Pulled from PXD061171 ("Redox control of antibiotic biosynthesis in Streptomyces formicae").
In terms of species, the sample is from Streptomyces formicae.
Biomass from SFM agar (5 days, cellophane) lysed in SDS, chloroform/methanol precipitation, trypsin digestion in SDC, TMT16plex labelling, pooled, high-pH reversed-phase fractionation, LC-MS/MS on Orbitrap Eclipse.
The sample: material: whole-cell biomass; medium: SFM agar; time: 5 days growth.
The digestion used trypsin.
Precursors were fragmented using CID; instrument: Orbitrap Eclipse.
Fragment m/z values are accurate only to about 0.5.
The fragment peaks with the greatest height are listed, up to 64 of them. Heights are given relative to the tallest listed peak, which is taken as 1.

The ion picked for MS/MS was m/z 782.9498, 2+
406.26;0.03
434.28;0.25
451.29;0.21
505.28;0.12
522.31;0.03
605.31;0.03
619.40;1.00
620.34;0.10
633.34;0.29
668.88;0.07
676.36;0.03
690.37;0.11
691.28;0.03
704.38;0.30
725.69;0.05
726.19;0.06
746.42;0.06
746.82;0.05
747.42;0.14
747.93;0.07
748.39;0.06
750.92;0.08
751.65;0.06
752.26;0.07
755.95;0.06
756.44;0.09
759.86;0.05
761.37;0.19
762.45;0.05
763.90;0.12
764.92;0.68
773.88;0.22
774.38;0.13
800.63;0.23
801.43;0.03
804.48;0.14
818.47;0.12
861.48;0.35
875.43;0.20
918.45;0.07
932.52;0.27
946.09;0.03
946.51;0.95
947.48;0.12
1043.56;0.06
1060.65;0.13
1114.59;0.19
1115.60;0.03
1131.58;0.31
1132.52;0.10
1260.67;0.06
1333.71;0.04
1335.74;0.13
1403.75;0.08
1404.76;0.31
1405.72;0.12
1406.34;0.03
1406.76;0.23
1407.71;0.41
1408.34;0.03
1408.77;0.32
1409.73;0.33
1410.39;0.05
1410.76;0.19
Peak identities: 451.29 [y1]; 522.31 [y2]; 619.40 [y3]; 690.37 [y4]; 747.42 [y5]; 804.48 [y6]; 861.48 [y7]; 932.52 [y8]; 1060.65 [y9]; 1131.58 [y10]; 434.28 [b1]; 505.28 [b2]; 633.34 [b3]; 704.38 [b4]; 761.37 [b5]; 818.47 [b6]; 875.43 [b7]; 946.51 [b8]; 1114.59 [b10]; 406.26 [a1]; 605.31 [a3]; 676.36 [a4]; 918.45 [a8]; 773.88 [precursor-H2O++]; 620.34 [y3 iso1]; 691.28 [y4 iso1]; 762.45 [b5 iso1]; 947.48 [b8 iso1]; 1115.60 [b10 iso1]; 1132.52 [y10 iso1]
Proposed sequence: [+304.2071]-EAQAGGGAPAK[+304.2071]
Assignment confidence: secure
Chemical formula: C55[13C]14H115N15[15N]4O21 | Error: -1.0 ppm | Matched intensity: 58% | Backbone bonds with an ion: 10 of 10 | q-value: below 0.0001 | Protein's organism: Streptomyces formicae | Measured neutral mass: 1563.885 Da